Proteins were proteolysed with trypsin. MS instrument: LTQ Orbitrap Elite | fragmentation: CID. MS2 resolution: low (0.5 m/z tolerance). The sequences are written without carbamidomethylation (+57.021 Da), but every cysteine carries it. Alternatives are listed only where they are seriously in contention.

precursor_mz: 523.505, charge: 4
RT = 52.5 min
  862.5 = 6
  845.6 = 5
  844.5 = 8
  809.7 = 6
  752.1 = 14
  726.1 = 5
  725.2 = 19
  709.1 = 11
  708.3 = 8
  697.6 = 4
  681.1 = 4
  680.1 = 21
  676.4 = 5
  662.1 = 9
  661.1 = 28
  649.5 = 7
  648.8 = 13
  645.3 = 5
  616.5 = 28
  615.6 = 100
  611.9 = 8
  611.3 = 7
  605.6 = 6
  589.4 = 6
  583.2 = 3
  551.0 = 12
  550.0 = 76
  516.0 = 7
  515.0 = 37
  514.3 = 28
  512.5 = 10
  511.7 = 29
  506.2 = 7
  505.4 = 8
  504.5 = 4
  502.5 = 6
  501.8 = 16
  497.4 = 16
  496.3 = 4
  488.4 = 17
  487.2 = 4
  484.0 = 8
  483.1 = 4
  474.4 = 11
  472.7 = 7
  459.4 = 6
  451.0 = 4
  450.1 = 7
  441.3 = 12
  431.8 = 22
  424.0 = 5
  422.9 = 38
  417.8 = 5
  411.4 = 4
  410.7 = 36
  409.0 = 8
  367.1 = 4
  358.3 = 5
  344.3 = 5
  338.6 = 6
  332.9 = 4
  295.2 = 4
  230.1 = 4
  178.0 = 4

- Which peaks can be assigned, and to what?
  [(514.3, "y8 2+"), (550.0, "y9 2+ +A"), (410.7, "y10 3+ +M"), (680.1, "y11 2+ +E"), (752.1, "y13 2+ +SG"), (501.8, "y13 3+"), (474.4, "b4"), (589.4, "b5 +D"), (676.4, "b6 +S"), (862.5, "b8 +GE"), (431.8, "b8 2+"), (497.4, "b9 2+ +M"), (230.1, "y2-H2O"), (488.4, "b9-H2O 2+"), (615.6, "y10 2+ or b16 3+"), (844.5, "b15 2+ or b8-H2O")]

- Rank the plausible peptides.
  ARFVDSGEMAESFPYRTK
Estimated probability: 99%